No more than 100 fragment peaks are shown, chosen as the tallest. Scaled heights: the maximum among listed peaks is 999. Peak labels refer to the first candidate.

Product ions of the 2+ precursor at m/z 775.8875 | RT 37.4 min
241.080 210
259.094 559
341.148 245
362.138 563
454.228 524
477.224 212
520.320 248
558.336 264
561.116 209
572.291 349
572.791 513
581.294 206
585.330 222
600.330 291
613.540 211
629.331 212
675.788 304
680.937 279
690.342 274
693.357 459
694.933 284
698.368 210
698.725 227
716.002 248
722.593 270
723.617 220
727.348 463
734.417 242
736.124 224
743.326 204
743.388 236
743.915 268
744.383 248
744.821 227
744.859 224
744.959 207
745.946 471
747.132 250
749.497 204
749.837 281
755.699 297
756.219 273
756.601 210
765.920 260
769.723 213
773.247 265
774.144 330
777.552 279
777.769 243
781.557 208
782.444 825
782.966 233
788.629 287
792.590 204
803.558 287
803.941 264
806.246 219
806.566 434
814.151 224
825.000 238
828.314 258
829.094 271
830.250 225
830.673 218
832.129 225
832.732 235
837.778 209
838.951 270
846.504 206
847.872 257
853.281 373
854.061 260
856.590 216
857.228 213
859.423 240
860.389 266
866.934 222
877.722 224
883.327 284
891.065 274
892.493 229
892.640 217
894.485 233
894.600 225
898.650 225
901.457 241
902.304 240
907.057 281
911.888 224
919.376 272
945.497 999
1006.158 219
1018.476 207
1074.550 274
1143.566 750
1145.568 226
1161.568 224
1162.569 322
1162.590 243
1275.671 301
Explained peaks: 477.224 (y4), 341.148 (b3), 454.228 (b4), 782.444 (b7), 945.497 (b8), 1074.550 (b9), 1161.568 (b10), 581.294 (b10 2+), 259.094 (y2-H2O), 1143.566 (b10-H2O), 572.291 (b10-H2O 2+), 629.331 (b11-NH3 2+), 693.357 (b12-H2O 2+), 1162.569 (b10 M+1)
Candidate: (pyro)-QTQIKSLYESIEE - 0.99
Modifications: cyclisation to pyroglutamate on the N-terminus
Elemental formula: C68H107N15O26
Precursor error: +6.0 ppm
Source protein: Long-chain-fatty-acid--CoA ligase 5 (Acsl5, Q8JZR0)
Organism: Mus musculus
Measured neutral mass: 1549.760 Da
Order not fixed by the main ion series: Q1-Q3, K5-L7, I11-E13

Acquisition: The biological source of the sample is Mus musculus. Conditions of this sample: material: liver; extract: endogenous peptide extract. The peptides were analyzed without enzymatic digestion. Note that the instrument was timsTOF HT.